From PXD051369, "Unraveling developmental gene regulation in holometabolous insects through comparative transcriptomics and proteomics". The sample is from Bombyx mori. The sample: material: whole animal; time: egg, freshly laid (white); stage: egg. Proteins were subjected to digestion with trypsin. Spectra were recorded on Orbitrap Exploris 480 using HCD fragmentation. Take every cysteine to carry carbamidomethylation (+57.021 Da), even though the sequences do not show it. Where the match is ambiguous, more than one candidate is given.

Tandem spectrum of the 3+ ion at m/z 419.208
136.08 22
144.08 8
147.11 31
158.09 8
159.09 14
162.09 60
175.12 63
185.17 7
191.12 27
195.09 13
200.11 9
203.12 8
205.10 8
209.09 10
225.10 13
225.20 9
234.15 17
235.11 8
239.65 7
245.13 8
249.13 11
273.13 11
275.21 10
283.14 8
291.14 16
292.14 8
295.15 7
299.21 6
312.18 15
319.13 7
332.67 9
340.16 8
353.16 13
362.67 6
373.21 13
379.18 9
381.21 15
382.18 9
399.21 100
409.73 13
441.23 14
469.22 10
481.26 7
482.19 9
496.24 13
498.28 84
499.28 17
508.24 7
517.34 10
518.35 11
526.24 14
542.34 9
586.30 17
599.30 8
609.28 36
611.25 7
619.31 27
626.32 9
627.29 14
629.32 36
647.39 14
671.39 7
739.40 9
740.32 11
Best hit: KN(-nh3)GWGTMVSHR, probability 0.75 / something unlisted, probability 0.25
Annotated peaks:
136.08 22 unassigned
144.08 8 unassigned
147.11 31 unassigned
158.09 8 y1-NH3+
159.09 14 immonium W
162.09 60 unassigned
175.12 63 y1+
185.17 7 unassigned
191.12 27 unassigned
195.09 13 unassigned
200.11 9 y3++
203.12 8 unassigned
205.10 8 unassigned
209.09 10 b2-NH3+
225.10 13 int. SH
225.20 9 unassigned
234.15 17 unassigned
235.11 8 unassigned
239.65 7 unassigned
245.13 8 unassigned
249.13 11 unassigned
273.13 11 unassigned
275.21 10 unassigned
283.14 8 b3+
291.14 16 unassigned
292.14 8 unassigned
295.15 7 y2-NH3+
299.21 6 unassigned
312.18 15 y2+
319.13 7 unassigned
332.67 9 unassigned
340.16 8 unassigned
353.16 13 unassigned
362.67 6 unassigned
373.21 13 unassigned
379.18 9 unassigned
381.21 15 unassigned
382.18 9 y3-NH3+
399.21 100 y3+
409.73 13 unassigned
441.23 14 a4+
469.22 10 b4+
481.26 7 y4-NH3+
482.19 9 unassigned
496.24 13 unassigned
498.28 84 y4+
499.28 17 unassigned
508.24 7 b5-H2O+
517.34 10 unassigned
518.35 11 unassigned
526.24 14 b5+
542.34 9 unassigned
586.30 17 unassigned
599.30 8 a6+
609.28 36 b6-H2O+
611.25 7 unassigned
619.31 27 unassigned
626.32 9 unassigned
627.29 14 b6+
629.32 36 y5+
647.39 14 unassigned
671.39 7 unassigned
739.40 9 unassigned
740.32 11 b7-H2O+